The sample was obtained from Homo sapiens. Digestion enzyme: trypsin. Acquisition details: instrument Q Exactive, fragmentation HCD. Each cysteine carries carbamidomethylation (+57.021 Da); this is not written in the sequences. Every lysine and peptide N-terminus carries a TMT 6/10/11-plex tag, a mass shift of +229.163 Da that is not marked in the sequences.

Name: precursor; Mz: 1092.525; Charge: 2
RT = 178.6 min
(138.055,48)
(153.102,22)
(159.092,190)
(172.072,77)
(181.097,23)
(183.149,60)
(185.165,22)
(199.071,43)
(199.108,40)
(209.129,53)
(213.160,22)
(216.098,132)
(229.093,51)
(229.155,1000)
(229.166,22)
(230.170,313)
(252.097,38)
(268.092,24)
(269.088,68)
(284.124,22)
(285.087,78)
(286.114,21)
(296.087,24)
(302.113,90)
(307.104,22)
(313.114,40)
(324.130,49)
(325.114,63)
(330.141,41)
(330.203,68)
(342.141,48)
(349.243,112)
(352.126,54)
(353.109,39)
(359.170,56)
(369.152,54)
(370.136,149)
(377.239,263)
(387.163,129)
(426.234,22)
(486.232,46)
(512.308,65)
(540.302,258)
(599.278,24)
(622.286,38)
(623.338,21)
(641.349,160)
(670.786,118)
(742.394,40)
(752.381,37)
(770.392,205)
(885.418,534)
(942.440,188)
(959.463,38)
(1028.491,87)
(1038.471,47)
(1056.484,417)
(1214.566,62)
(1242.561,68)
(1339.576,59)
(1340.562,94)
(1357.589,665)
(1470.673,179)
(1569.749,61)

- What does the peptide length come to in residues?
  Number of residues: 17.

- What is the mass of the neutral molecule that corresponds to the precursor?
  The expression (m/z − 1.00728) × 2 evaluates to 2183.035 Da.

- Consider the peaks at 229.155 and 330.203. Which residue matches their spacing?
  Taking the difference yields 101.048, in agreement with threonine (T), residue mass 101.048.

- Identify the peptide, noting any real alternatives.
  FYTEDGNWDLVGNNTPI (prob. 99%)

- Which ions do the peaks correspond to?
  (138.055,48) [unassigned]
(153.102,22) [unassigned]
(159.092,190) [Imm-W]
(172.072,77) [internal GN]
(181.097,23) [internal TP-H2O]
(183.149,60) [unassigned]
(185.165,22) [internal LV-CO]
(199.071,43) [unassigned]
(199.108,40) [internal TP]
(209.129,53) [unassigned]
(213.160,22) [internal LV]
(216.098,132) [internal NT]
(229.093,51) [internal NN]
(229.155,1000) [y2]
(229.166,22) [unassigned]
(230.170,313) [tag ion]
(252.097,38) [unassigned]
(268.092,24) [unassigned]
(269.088,68) [unassigned]
(284.124,22) [unassigned]
(285.087,78) [unassigned]
(286.114,21) [internal GNN]
(296.087,24) [unassigned]
(302.113,90) [internal WD]
(307.104,22) [unassigned]
(313.114,40) [unassigned]
(324.130,49) [unassigned]
(325.114,63) [unassigned]
(330.141,41) [internal NNT]
(330.203,68) [y3]
(342.141,48) [unassigned]
(349.243,112) [a1]
(352.126,54) [unassigned]
(353.109,39) [unassigned]
(359.170,56) [unassigned]
(369.152,54) [unassigned]
(370.136,149) [unassigned]
(377.239,263) [b1]
(387.163,129) [internal GNNT]
(426.234,22) [y4-H2O]
(486.232,46) [unassigned]
(512.308,65) [a2]
(540.302,258) [b2]
(599.278,24) [unassigned]
(622.286,38) [unassigned]
(623.338,21) [b3-H2O]
(641.349,160) [b3]
(670.786,118) [unassigned]
(742.394,40) [a4]
(752.381,37) [b4-H2O]
(770.392,205) [b4]
(885.418,534) [b5]
(942.440,188) [b6]
(959.463,38) [unassigned]
(1028.491,87) [a7]
(1038.471,47) [b7-H2O]
(1056.484,417) [b7]
(1214.566,62) [a8]
(1242.561,68) [b8]
(1339.576,59) [b9-H2O]
(1340.562,94) [b9-NH3]
(1357.589,665) [b9]
(1470.673,179) [b10]
(1569.749,61) [b11]

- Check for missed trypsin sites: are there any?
  No site was missed.

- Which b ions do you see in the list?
  b1, b2, b3, b4, b5, b6, b7, b8, b9, b10 and b11.

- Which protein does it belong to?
  Catalase (CAT, P04040), residues 136 to 152; number of other genes with the same peptide: 1.